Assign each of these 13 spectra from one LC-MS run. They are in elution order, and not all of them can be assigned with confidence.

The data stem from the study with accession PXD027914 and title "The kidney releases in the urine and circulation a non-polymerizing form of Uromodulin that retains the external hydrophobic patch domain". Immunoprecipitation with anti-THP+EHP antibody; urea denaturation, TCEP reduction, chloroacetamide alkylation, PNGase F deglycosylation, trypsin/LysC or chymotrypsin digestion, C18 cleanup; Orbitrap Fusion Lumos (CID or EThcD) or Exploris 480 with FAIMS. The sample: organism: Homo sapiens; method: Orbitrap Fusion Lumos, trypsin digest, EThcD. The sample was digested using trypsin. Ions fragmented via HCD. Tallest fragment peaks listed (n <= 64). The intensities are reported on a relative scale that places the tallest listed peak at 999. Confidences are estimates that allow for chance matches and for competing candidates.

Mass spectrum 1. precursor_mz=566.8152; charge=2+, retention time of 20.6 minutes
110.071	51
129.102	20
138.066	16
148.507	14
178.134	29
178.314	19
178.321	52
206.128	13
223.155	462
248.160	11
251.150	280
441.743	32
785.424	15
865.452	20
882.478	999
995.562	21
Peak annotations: {"785.424": "y8", "882.478": "y9 +P", "441.743": "y9(2+)", "995.562": "y10 +I", "251.150": "b2 +HI", "865.452": "y9-17", "223.155": "a2", "110.071": "imm. H"}
Potential peptides:
#1 HIPGGVNSPVR - fairly high, 85%

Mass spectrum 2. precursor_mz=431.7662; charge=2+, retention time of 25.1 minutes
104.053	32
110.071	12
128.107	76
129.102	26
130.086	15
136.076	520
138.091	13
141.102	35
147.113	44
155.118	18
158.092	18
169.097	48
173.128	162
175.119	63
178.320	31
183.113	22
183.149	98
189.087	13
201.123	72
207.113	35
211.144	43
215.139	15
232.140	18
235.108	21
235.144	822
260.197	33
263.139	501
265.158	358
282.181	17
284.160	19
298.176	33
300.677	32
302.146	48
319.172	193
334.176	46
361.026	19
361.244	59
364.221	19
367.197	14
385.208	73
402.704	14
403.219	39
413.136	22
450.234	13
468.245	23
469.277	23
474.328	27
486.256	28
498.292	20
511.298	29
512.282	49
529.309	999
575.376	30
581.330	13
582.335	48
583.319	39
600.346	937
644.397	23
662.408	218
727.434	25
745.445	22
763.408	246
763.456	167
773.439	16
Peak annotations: no ion series assigned
Potential peptides: no peptide assigned

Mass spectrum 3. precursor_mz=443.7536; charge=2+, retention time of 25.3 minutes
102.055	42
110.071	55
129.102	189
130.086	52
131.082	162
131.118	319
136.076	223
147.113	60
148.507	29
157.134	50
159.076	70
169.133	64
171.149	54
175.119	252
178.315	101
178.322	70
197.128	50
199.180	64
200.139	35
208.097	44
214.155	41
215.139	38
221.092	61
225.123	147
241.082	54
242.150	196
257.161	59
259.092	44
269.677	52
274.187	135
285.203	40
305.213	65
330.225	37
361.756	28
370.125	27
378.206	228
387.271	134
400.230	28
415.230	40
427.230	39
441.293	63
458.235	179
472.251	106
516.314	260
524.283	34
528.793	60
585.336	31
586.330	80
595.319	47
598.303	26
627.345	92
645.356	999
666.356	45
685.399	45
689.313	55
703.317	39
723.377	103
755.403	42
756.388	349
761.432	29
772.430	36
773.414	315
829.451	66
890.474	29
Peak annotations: {"175.119": "y1 +R", "274.187": "y2 +V", "387.271": "y3 +I", "516.314": "y4 +E", "645.356": "y5 +E", "773.414": "y6 +Q", "242.150": "b2 +LQ", "257.161": "y2-17", "627.345": "y5-18", "755.403": "y6-18", "756.388": "y6-17", "378.206": "y6-18(2+)", "225.123": "b2-17", "214.155": "a2", "241.082": "internal EE-18", "259.092": "internal EE", "102.055": "imm. E"}
Potential peptides:
#1 LQEEIVR - fairly high, 95%

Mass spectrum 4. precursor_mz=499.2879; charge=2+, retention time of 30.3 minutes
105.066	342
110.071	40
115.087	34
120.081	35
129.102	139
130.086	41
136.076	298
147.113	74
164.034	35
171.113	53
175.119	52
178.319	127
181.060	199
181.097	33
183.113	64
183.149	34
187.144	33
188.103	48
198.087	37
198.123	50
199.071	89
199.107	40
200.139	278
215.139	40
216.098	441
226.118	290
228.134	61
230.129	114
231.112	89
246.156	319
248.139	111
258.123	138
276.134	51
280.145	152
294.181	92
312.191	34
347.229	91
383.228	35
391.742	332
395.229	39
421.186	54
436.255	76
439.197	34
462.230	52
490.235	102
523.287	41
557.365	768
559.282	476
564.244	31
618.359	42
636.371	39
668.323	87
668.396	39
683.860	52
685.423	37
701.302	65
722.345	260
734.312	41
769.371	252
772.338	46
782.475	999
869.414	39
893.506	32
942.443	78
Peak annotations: {"147.113": "y1 +K", "347.229": "y3 +SL", "557.365": "y5 +PI", "685.423": "y6 +Q", "782.475": "y7 +P", "391.742": "y7(2+)", "216.098": "b2 +SQ", "129.102": "y1-18", "130.086": "y1-17", "668.396": "y6-17", "383.228": "y7-17(2+)", "893.506": "y8-17", "198.087": "b2-18", "199.071": "b2-17", "188.103": "a2", "436.255": "internal PQPI", "523.287": "internal PQPIS", "636.371": "internal PQPISL"}
Potential peptides:
#1 SQPQPISLK - fairly high, 85%
Likely co-fragmented peptide: QFYPTDAR (2+, m/z 499.24): y1 175.119, y2 246.156, b2 276.134, b3 439.197, y4 462.230, y5 559.282, y6 722.345, y7 869.414

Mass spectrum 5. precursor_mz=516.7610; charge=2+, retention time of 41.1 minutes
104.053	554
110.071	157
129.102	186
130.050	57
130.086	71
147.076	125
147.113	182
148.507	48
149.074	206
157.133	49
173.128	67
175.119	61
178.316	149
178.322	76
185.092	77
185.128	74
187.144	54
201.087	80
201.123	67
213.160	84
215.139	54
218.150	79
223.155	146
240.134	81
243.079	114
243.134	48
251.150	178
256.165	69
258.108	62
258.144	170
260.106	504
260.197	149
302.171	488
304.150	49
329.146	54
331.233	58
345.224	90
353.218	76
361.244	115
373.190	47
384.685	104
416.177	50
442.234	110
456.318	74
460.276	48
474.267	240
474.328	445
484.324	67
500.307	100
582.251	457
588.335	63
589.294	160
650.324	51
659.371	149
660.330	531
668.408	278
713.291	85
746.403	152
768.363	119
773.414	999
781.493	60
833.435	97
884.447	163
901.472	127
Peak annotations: {"175.119": "y1 +R", "345.224": "y3 +GI", "474.267": "y4 +E", "589.294": "y5 +D", "660.330": "y6 +A", "773.414": "y7 +I", "901.472": "y8 +Q", "260.106": "b2 +MQ", "373.190": "b3 +I", "884.447": "y8-17", "442.234": "y8-18(2+)", "243.079": "b2-17", "104.053": "imm. M"}
Potential peptides:
#1 MQIADEGIR - low, 50%
#2 MQLADEGIR - low, 50%
Leucine and isoleucine cannot be told apart here.
Likely co-fragmented peptide: HIDTDMSSAQEIAK (3+, m/z 515.91): y1 147.113, y2 218.150, b2 251.150, y3 331.233, y4 460.276, b5 582.251, y5 588.335, y6 659.371, b6 713.291, y7 746.403, y8 833.435

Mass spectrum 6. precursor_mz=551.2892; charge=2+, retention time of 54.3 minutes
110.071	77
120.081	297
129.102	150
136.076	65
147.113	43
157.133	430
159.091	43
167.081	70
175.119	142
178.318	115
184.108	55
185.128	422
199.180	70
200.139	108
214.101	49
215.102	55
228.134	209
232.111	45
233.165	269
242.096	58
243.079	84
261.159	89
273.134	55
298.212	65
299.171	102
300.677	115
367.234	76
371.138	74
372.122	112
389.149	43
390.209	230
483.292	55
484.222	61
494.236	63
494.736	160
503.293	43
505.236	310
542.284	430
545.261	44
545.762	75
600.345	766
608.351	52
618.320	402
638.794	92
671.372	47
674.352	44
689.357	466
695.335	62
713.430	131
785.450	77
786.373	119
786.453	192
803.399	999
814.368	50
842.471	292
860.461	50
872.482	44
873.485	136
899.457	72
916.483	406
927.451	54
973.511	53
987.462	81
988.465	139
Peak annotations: {"175.119": "y1 +R", "503.293": "y4 +QVT", "600.345": "y5 +P", "300.677": "y5(2+)", "713.430": "y6 +L", "842.471": "y7 +E", "973.511": "y8 +M", "389.149": "b3 +QME", "927.451": "b8", "242.096": "b2-18", "243.079": "b2-17", "371.138": "b3-18", "372.122": "b3-17", "484.222": "b4-18", "232.111": "a2", "542.284": "precursor-18(2+)"}
Potential peptides:
#1 QMELPQVTR - low, 45%
#2 QMEIPQVTR - low, 45%
Leucine and isoleucine cannot be told apart here.
Likely co-fragmented peptide: ALINALDSQR (2+, m/z 550.81): b2 185.128, b3 298.212, y3 390.209, b5 483.292, y4 505.236, y5 618.320, y6 689.357, y7 803.399, y8 916.483

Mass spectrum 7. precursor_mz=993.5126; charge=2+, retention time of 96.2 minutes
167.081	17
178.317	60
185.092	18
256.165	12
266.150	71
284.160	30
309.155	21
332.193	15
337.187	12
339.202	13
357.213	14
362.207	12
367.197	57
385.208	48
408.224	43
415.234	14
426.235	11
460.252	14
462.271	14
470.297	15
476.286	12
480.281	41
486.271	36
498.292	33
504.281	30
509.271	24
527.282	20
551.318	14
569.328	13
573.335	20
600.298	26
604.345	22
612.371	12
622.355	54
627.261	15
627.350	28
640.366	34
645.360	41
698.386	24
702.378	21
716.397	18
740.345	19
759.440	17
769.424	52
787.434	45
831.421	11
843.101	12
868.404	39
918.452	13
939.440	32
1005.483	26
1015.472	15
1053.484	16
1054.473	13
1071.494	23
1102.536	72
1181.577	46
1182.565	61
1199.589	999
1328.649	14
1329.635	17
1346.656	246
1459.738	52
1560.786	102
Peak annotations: no ion series assigned
Potential peptides: no reliable match

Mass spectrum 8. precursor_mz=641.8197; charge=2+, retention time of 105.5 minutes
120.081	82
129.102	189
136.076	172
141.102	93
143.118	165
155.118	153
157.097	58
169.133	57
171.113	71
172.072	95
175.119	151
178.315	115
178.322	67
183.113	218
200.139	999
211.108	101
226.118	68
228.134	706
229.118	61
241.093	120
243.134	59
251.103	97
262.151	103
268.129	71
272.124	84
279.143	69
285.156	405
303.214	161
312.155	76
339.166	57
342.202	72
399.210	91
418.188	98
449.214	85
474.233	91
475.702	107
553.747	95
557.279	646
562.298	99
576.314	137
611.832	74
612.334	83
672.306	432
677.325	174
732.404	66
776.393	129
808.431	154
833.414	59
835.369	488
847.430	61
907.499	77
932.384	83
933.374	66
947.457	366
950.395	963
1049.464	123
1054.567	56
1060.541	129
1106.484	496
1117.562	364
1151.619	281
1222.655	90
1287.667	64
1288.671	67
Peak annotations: no ion series assigned
Potential peptides: none found
Several fragments fit a peptide of similar m/z: NLGLPVDHIDVGGGLGVDYDGTHSR (4+, m/z 641.57): y1 175.119, b2 228.134, y2 262.151, b3 285.156, y3 399.210, y5 557.279, y6 672.306, y7 835.369, y8 950.395, y9 1049.464, y10 1106.484, b13 1287.667

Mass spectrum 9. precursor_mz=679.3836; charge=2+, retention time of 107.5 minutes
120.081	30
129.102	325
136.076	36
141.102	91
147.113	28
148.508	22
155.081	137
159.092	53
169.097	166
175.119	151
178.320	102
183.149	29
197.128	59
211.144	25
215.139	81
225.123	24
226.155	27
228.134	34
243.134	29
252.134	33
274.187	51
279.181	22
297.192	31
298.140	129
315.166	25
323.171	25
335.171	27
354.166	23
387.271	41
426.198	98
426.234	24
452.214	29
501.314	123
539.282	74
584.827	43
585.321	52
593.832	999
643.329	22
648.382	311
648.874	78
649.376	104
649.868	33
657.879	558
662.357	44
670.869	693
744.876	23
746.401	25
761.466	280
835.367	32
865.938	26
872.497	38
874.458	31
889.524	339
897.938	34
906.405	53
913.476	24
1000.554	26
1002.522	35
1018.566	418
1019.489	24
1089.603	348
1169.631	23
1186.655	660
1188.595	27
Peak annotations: no ion series assigned
Potential peptides: unknown

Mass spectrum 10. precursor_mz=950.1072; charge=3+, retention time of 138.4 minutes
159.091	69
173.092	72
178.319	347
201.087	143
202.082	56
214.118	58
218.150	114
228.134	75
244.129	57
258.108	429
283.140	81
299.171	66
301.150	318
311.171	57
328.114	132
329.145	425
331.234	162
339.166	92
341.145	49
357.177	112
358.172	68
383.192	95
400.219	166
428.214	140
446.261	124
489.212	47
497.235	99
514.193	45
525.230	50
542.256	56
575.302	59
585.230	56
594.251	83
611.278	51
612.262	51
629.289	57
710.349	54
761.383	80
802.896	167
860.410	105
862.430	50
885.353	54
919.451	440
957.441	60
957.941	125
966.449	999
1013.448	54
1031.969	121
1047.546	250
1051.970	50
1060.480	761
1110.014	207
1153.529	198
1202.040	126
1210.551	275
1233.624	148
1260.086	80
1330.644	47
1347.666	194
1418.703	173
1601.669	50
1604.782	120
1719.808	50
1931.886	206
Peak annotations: {"218.150": "y2 +AK", "331.234": "y3 +L", "446.261": "y4 +D", "575.302": "y5 +E", "761.383": "y6 +W", "862.430": "y7 +T", "919.451": "y8 +G", "1047.546": "y9 +K", "1233.624": "y10 +W", "1347.666": "y11 +N", "1418.703": "y12 +A", "1604.782": "y13 +W", "802.896": "y13(2+)", "1719.808": "y14 +D", "860.410": "y14(2+)", "1931.886": "y16 +PD", "966.449": "y16(2+)", "1031.969": "y17(2+) +M", "1060.480": "y18(2+) +G", "1110.014": "y19(2+) +V", "1153.529": "y20(2+) +S", "1210.551": "y21(2+) +N", "1260.086": "y22(2+) +V", "201.087": "b2 +AE", "258.108": "b3 +G", "329.145": "b4 +A", "428.214": "b5 +V", "542.256": "b6 +N", "629.289": "b7 +S", "1330.644": "y11-17", "957.441": "y16-18(2+)", "957.941": "y16-17(2+)", "1051.970": "y18-17(2+)", "1202.040": "y21-17(2+)", "525.230": "b6-17", "611.278": "b7-18", "612.262": "b7-17", "710.349": "b8-18", "173.092": "a2", "301.150": "a4", "400.219": "a5", "202.082": "internal NS", "214.118": "internal VN", "228.134": "internal GAV", "244.129": "internal SVG", "328.114": "internal PDD", "357.177": "internal EGAV", "358.172": "internal NSVG", "514.193": "internal PDDW", "585.230": "internal PDDWA", "159.091": "imm. W"}
Potential peptides:
#1 AEGAVNSVGMPDDWANWKGTWEDLAK selected as M+1 - fairly high, 90%

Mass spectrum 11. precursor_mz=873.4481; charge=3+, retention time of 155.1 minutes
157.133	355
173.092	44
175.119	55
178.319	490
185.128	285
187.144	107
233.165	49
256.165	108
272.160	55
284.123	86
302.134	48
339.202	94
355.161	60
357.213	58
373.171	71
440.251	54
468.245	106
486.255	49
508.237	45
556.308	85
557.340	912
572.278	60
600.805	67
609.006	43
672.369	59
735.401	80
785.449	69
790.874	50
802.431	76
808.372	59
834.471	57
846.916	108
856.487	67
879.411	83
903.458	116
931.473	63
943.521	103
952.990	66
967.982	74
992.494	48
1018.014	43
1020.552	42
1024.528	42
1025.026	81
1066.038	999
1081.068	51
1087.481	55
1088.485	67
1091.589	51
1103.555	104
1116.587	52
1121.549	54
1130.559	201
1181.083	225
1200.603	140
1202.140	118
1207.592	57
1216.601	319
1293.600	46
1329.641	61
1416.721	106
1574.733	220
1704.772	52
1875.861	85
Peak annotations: no ion series assigned
Potential peptides: no peptide assigned

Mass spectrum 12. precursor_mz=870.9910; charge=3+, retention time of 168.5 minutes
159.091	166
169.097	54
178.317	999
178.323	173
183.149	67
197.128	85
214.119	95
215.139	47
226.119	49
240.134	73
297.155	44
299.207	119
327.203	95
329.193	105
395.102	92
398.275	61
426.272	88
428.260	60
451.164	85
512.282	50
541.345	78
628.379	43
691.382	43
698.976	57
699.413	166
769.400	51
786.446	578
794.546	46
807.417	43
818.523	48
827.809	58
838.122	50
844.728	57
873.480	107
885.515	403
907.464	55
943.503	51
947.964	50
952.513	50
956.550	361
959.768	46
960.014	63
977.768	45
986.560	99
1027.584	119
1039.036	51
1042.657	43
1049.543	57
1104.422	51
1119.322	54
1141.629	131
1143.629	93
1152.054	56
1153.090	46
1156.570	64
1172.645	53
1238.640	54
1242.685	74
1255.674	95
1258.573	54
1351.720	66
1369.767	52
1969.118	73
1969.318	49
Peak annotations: no ion series assigned
Potential peptides: no reliable match

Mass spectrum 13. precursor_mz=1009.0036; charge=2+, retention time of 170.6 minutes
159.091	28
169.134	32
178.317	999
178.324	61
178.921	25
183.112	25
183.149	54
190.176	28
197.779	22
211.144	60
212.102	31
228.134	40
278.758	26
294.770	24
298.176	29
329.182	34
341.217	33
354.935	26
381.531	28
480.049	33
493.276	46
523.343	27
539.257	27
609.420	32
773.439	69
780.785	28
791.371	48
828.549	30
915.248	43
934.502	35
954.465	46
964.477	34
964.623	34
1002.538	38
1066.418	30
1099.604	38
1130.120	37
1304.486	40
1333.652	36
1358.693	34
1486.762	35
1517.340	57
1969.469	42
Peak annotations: no ion series assigned
Potential peptides: not identified